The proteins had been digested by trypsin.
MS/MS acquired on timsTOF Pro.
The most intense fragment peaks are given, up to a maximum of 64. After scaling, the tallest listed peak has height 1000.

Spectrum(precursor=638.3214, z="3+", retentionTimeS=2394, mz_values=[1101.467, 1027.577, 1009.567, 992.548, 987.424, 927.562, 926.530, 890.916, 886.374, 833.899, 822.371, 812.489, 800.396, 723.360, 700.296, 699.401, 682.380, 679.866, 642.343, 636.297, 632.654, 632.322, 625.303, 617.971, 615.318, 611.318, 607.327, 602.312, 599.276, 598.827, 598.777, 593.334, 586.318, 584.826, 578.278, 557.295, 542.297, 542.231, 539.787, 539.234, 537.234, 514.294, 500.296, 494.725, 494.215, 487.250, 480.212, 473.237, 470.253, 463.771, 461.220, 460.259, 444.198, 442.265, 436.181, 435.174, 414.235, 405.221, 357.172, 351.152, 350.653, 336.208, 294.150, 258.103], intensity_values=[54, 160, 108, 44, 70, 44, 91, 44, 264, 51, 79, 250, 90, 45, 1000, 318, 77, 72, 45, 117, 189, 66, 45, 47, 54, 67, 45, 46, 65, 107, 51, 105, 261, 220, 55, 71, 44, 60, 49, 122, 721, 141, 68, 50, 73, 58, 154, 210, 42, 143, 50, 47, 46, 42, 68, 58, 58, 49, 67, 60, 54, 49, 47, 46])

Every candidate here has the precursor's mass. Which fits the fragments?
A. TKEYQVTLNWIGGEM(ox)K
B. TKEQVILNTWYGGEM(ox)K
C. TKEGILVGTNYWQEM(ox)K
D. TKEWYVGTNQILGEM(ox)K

B, peptide TKEQVILNTWYGGEM(ox)K.

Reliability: very high
Ions assigned: {"294.150": "y2", "350.653": "y6++", "435.174": "y7-NH3++", "442.265": "int. ILNT", "463.771": "b8++", "473.237": "y5-CH4SO", "480.212": "y4", "487.250": "b4", "494.215": "y8++", "514.294": "b9++", "537.234": "y5", "542.231": "y9-H2O++", "586.318": "b5", "598.777": "y10-H2O++", "599.276": "y10-H2O++ iso1", "607.327": "b10++", "632.322": "parent-H2O+++", "636.297": "y6-CH4SO", "679.866": "b11-H2O++", "682.380": "b6-NH3", "699.401": "b6", "700.296": "y6", "812.489": "b7", "833.899": "y14-NH3++", "886.374": "y7", "926.530": "b8", "987.424": "y8", "1009.567": "b9-H2O", "1027.577": "b9", "1101.467": "y9"}